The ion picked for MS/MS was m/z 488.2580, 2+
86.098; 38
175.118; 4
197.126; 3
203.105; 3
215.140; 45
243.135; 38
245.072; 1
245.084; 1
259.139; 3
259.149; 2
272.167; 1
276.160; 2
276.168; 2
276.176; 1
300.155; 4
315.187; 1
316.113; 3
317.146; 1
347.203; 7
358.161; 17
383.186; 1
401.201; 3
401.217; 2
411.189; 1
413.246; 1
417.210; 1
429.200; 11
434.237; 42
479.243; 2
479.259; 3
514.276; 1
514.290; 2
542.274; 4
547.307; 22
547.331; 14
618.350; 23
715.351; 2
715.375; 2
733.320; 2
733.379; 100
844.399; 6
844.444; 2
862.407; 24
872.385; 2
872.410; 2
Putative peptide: LEDAISATR
Probability correct: 0.99
Modifications: none
Formula: C40H70N12O16
Theoretical neutral mass: 974.5033 Da
Precursor error: -1.9 ppm
Observed mass: 974.501 Da
Order taken from the database: L1-E2
Fragment ions:
86.098; 38 L/I immonium
175.118; 4 y1
197.126; 3 unknown
203.105; 3 unknown
215.140; 45 a2
243.135; 38 b2
245.072; 1 unknown
245.084; 1 unknown
259.139; 3 y2-NH3
259.149; 2 unknown
272.167; 1 unknown
276.160; 2 unknown
276.168; 2 y2
276.176; 1 unknown
300.155; 4 internal DAI
315.187; 1 unknown
316.113; 3 internal EDA
317.146; 1 unknown
347.203; 7 y3
358.161; 17 b3
383.186; 1 unknown
401.201; 3 a4
401.217; 2 unknown
411.189; 1 b4-H2O
413.246; 1 unknown
417.210; 1 y4-NH3
429.200; 11 b4
434.237; 42 y4
479.243; 2 unknown
479.259; 3 precursor-H2O^2
514.276; 1 unknown
514.290; 2 a5
542.274; 4 b5
547.307; 22 unknown
547.331; 14 unknown
618.350; 23 y6
715.351; 2 unknown
715.375; 2 y7-H2O
733.320; 2 unknown
733.379; 100 y7
844.399; 6 unknown
844.444; 2 unknown
862.407; 24 unknown
872.385; 2 unknown
872.410; 2 unknown

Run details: Taxon: Streptomyces globisporus. Streptomyces isolates from the rhizosphere of wild medicinal plants are screened for novel bioactive compounds, with shotgun proteomics used to support discovery and characterization. Isolates were grown in ISP-4 broth for three days and their intracellular proteins were profiled. Recorded for this sample: material: mycelium; setting: rhizosphere isolate of wild medicinal plants; medium: ISP-4 broth; time: 3 days growth; extract: intracellular proteins, tryptic digest. The proteins had been digested by trypsin. Run on TripleTOF 5600.